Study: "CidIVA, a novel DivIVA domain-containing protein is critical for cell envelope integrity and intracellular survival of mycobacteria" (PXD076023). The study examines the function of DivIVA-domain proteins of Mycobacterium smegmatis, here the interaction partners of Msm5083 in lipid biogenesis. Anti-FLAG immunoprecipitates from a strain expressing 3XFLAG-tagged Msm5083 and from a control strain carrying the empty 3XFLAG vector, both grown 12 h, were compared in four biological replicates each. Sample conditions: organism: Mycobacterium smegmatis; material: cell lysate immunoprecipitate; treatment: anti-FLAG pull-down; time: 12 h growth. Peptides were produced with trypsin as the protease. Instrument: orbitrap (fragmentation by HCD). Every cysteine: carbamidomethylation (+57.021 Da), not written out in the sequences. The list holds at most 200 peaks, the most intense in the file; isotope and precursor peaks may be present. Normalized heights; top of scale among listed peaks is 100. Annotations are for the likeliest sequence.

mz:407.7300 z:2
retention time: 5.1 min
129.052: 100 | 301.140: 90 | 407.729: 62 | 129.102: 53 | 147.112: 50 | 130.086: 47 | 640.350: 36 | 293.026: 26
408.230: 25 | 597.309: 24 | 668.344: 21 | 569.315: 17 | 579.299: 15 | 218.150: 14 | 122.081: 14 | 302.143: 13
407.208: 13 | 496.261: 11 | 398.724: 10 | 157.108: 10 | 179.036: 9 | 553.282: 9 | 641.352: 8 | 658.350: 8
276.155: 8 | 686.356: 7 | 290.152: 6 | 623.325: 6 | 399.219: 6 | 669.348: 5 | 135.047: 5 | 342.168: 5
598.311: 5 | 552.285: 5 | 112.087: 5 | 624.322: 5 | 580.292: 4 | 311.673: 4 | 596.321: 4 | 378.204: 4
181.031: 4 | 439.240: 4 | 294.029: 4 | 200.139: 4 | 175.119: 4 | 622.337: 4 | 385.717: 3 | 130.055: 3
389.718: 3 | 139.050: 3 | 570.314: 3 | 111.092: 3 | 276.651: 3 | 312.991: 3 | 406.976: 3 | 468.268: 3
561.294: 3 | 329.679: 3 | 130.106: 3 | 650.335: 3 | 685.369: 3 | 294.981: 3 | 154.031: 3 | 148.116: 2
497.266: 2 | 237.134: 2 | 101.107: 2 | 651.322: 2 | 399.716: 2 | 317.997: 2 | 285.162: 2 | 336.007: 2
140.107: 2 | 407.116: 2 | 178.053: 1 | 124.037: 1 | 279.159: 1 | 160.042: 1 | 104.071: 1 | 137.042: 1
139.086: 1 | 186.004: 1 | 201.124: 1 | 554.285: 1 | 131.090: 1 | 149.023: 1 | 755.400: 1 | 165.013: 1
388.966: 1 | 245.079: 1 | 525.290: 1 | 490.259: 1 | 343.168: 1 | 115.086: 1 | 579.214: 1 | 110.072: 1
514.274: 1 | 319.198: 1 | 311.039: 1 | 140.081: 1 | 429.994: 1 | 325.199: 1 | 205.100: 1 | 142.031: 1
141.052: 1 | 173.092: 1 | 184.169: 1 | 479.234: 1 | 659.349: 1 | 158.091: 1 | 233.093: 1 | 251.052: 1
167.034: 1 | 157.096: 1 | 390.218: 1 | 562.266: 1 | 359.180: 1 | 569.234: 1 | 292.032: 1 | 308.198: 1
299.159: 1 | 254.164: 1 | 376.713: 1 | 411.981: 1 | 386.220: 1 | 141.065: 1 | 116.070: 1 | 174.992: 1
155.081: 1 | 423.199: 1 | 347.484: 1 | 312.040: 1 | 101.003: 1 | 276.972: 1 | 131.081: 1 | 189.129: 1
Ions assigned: 147.112: y1+ +K | 218.150: y2+ +A | 319.198: y3+ +T | 490.259: y6+ +GGG | 561.294: y7+ +A | 658.350: y8+ +P | 329.679: y8++ | 254.164: b2+ +RP | 325.199: b3+ +A | 439.240: b5+ +GG | 496.261: b6+ +G | 597.309: b7+ +T | 299.159: b7++ | 668.344: b8+ +A | 129.102: y1-H2O+ | 130.086: y1-NH3+ | 200.139: y2-H2O+ | 201.124: y2-NH3+ | 237.134: b2-NH3+ | 479.234: b6-NH3+ | 579.299: b7-H2O+ | 290.152: b7-H2O++ | 650.335: b8-H2O+ | 651.322: b8-NH3+ | 468.268: a6+ | 569.315: a7+ | 640.350: a8+ | 398.724: precursor-H2O++ | 399.219: precursor-NH3++ | 407.729: precursor++ | 101.107: imm. K | 112.087: imm. R-NH3 | 130.106: y1-H2O+ isotope | 131.090: y1-NH3+ isotope | 148.116: y1+ isotope | 408.230: precursor++ isotope | 497.266: b6+ isotope | 570.314: a7+ isotope | 598.311: b7+ isotope | 641.352: a8+ isotope | 659.349: y8+ isotope | 669.348: b8+ isotope
Peptide call: RPAGGGTAK
Confidence: confident
Modified residues: none; Share of listed intensity explained: 51%; Measured neutral mass: 813.445 Da; Residues whose order the peaks leave open: none